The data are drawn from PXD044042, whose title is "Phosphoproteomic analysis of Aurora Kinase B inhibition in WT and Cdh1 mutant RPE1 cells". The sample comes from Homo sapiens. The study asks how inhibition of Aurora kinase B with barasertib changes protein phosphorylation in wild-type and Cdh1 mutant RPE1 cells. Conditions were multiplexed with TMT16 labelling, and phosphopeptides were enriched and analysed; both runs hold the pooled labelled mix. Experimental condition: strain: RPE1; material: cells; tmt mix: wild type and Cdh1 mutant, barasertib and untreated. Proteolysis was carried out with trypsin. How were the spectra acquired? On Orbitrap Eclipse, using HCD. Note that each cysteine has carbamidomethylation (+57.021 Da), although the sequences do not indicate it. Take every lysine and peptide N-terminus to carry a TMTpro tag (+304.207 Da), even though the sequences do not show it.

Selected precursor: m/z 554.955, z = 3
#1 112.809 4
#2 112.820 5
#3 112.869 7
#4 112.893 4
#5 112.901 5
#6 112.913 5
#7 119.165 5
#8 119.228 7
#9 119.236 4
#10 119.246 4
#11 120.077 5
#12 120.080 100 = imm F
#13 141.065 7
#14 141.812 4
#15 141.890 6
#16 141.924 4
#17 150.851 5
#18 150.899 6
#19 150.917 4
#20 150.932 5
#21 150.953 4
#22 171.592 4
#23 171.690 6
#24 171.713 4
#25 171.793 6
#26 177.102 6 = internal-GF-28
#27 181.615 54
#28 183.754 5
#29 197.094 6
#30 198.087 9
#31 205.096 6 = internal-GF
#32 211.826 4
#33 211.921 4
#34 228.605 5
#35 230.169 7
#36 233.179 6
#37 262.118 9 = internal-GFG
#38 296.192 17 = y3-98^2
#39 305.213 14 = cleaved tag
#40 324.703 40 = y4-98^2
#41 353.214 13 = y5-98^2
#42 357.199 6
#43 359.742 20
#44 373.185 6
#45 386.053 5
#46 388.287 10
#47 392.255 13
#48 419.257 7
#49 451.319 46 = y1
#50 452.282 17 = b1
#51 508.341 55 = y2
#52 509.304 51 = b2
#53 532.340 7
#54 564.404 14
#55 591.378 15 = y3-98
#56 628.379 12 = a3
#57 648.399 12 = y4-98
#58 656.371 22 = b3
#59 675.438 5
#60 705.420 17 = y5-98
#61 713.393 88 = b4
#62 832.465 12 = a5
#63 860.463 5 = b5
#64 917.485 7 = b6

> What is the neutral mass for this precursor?
First m/z − 1.00728, then × 3: 1661.843 Da.

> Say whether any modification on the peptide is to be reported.
Yes, list phosphorylation on T8.

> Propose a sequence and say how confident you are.
  FGFGFGGT[Phospho]GK	very strong

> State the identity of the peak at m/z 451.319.
The annotation at m/z 451.319 is y1, which stands for the last residue (K), charge 1+.